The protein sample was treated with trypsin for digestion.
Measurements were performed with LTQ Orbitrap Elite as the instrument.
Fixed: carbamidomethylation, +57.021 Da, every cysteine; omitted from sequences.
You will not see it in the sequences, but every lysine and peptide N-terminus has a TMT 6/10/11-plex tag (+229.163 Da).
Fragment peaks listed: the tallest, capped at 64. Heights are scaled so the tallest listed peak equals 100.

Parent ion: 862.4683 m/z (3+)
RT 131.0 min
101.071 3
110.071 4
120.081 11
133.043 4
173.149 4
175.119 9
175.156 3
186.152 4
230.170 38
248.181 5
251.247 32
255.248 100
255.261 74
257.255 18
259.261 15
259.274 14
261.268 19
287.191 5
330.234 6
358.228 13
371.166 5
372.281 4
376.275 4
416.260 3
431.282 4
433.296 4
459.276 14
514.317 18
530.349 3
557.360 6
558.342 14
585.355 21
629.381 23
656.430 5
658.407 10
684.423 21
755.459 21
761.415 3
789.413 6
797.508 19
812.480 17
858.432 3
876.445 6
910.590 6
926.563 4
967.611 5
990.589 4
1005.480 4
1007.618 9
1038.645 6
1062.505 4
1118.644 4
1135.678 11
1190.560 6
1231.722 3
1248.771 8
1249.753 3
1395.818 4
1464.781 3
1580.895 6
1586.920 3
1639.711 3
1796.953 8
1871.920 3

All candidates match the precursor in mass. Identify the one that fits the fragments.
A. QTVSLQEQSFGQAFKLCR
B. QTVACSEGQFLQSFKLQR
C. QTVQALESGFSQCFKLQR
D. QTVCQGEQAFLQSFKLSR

QTVACSEGQFLQSFKLQR, labeled B. Ion types: b and y; matched: 4 for A, 16 for B, 6 for C and 4 for D.

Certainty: confident
Fragment annotation: 230.170: cleaved tag; 629.381: b4; 558.342: b3; 459.276: b2; 358.228: b1; 1135.678: y7; 120.081: imm F; 175.119: y1; 1007.618: y6; 1248.771: y8; 1190.560: b9; 876.445: b6; 330.234: a1; 789.413: b5; 1580.895: y11; 1118.644: y7-NH3; 133.043: imm C(cam); 1062.505: b8; 1005.480: b7; 990.589: y6-NH3; 1395.818: y9; 431.282: a2; 761.415: a5; 1231.722: y8-NH3; 530.349: a3; 858.432: b6-H2O; 101.071: imm Q; 416.260: y3